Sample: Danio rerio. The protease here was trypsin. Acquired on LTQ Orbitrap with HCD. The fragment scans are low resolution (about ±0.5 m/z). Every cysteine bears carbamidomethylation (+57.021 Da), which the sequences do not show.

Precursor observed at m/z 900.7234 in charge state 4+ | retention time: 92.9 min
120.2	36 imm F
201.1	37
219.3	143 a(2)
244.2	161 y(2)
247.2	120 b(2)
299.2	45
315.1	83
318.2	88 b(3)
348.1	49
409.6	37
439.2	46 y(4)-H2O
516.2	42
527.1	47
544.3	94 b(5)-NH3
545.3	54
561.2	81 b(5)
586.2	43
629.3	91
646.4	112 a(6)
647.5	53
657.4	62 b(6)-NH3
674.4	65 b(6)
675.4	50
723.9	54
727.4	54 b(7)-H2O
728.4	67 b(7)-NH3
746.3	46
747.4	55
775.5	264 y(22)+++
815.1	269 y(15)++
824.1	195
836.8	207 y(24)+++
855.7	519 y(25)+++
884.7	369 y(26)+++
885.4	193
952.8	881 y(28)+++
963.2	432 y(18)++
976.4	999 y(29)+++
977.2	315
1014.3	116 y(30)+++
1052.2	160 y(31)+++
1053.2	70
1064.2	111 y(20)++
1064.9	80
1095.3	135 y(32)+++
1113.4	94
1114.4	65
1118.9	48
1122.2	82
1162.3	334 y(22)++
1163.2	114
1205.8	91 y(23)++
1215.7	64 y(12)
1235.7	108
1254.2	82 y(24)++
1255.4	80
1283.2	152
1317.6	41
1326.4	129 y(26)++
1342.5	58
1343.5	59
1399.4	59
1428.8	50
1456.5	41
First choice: VFAENIAGFSGPSPVSDPAKPCRPITVPGPPVNPK (prob. 0.99)
Modified residues: only the fixed ones | Mass error: +1.1 ppm | Bond coverage: 16 of 34 | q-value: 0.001 | Protein match: Titin isoform X1 (ttn.2, A0AC58GHF7) | Residues: 16474-16508 | Order not shown by the fragments: V1-F2, G8-F9, P14-V15, S16-D17, P18-K20, P21-R23, P24-N33, P34-K35